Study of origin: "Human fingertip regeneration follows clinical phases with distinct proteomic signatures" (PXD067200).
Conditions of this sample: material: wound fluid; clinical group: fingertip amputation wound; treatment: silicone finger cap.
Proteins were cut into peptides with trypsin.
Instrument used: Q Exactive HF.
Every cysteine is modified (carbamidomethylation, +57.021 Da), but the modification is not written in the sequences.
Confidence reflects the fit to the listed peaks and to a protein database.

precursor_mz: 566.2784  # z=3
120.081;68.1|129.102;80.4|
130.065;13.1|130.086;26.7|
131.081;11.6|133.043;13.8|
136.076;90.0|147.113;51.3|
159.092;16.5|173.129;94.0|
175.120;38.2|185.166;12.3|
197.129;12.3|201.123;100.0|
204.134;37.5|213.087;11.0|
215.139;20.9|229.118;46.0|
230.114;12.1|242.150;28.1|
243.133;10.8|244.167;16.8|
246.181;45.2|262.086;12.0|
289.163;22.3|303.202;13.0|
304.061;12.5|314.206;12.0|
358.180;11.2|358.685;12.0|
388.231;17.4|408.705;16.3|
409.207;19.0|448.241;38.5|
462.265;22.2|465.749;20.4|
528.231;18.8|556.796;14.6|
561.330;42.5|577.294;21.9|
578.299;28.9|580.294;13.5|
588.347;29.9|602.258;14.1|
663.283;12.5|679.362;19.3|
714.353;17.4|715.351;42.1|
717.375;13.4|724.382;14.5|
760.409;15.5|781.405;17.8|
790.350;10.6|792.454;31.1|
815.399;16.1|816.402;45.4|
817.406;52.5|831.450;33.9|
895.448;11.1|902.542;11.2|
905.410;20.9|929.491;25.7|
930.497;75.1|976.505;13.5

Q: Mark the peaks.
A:
147.113 → y(1)
246.181 → y(2)
448.241 → y(4)
561.330 → y(5)
724.382 → y(6)
781.405 → y(7)
895.448 → y(8)
262.086 → b(2)
602.258 → b(5)
715.351 → b(6)
358.180 → b(6)^2
129.102 → y(1)-18
130.086 → y(1)-17
133.043 → a(1)
136.076 → Y immonium

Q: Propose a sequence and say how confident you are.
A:
1. CTKPDLSNGYISDVK	99%

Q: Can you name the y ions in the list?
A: y1, y2, y4, y5, y6, y7 and y8.

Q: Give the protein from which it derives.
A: Coagulation factor XIII B chain (F13B, P05160), residues 91 to 105.

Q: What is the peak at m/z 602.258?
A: At m/z 602.258 the ion is b(5), which denotes the first 5 residues (CTKPD), charge 1+.